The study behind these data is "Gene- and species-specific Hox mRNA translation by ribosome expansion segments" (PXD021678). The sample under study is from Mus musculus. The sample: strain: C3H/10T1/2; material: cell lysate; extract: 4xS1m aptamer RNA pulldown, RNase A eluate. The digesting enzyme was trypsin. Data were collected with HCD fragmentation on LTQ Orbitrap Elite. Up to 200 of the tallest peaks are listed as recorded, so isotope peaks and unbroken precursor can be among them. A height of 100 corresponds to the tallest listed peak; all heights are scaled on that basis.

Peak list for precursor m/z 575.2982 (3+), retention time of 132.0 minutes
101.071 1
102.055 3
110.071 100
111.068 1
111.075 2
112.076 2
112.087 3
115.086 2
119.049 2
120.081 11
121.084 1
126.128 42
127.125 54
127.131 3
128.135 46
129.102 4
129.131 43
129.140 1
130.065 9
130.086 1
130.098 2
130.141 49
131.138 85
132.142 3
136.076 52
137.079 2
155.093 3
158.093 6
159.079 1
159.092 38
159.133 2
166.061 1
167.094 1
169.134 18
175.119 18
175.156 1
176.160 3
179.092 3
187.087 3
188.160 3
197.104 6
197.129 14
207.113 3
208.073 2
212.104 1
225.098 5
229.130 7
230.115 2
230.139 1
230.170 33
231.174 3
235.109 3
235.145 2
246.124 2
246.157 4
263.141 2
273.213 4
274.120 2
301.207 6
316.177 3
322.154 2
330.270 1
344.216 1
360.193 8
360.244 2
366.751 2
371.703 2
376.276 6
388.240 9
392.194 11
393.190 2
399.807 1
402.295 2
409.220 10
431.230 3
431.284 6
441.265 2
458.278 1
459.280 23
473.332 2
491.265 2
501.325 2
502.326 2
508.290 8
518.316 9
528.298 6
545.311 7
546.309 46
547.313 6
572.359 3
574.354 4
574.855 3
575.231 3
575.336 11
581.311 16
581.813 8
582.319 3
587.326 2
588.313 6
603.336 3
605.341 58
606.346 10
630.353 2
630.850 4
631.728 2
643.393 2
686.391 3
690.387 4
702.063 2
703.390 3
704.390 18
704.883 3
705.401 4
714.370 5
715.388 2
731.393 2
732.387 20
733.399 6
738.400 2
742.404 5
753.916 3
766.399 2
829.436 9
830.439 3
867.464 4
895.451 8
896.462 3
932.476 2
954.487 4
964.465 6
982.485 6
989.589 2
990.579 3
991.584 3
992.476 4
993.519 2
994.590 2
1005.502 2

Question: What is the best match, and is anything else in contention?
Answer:
* [TMT6plex]-ASASWYSHPVYAR (99%)

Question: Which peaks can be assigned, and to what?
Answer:
m/z 175.119: y(1) +R
m/z 246.157: y(2) +A
m/z 409.220: y(3) +Y
m/z 508.290: y(4) +V
m/z 605.341: y(5) +P
m/z 742.404: y(6) +H
m/z 371.703: y(6)++
m/z 829.436: y(7) +S
m/z 301.207: b(1) +[TMT6plex]-A
m/z 388.240: b(2) +S
m/z 459.280: b(3) +A
m/z 546.309: b(4) +S
m/z 732.387: b(5) +W
m/z 895.451: b(6) +Y
m/z 982.485: b(7) +S
m/z 158.093: y(1)-NH3
m/z 229.130: y(2)-NH3
m/z 392.194: y(3)-NH3
m/z 491.265: y(4)-NH3
m/z 588.313: y(5)-NH3
m/z 441.265: b(3)-H2O
m/z 528.298: b(4)-H2O
m/z 714.370: b(5)-H2O
m/z 964.465: b(7)-H2O
m/z 273.213: a(1)
m/z 360.244: a(2)
m/z 431.284: a(3)
m/z 518.316: a(4)
m/z 704.390: a(5)
m/z 954.487: a(7)
m/z 169.134: int PV-CO
m/z 197.104: int SH-CO
m/z 197.129: int PV
m/z 207.113: int YA-CO
m/z 225.098: int SH
m/z 235.109: int YA
m/z 235.145: int VY-CO
m/z 246.124: int SW-CO
m/z 263.141: int VY
m/z 274.120: int SW
m/z 360.193: int PVY
m/z 431.230: int PVYA
m/z 110.071: imm H
m/z 112.087: imm R-NH3
m/z 136.076: imm Y
m/z 159.092: imm W
m/z 230.170: tag ion
m/z 126.128: tag reporter
m/z 127.125: tag reporter
m/z 127.131: tag reporter
m/z 128.135: tag reporter
m/z 129.131: tag reporter
m/z 129.140: tag reporter
m/z 130.141: tag reporter
m/z 131.138: tag reporter
m/z 111.075: imm H M+1
m/z 132.142: tag reporter M+1
m/z 137.079: imm Y M+1
m/z 231.174: tag ion M+1
m/z 547.313: b(4) M+1
m/z 606.346: y(5) M+1
m/z 830.439: y(7) M+1
m/z 896.462: b(6) M+1

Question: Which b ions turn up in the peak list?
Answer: b1, b2, b3, b4, b5, b6 and b7.

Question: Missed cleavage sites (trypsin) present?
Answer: There are none.

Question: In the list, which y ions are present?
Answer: y1, y2, y3, y4, y5, y6 and y7.

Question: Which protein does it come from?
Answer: Gem-associated protein 8 (Gemin8, Q8BHE1), residues 7 to 19.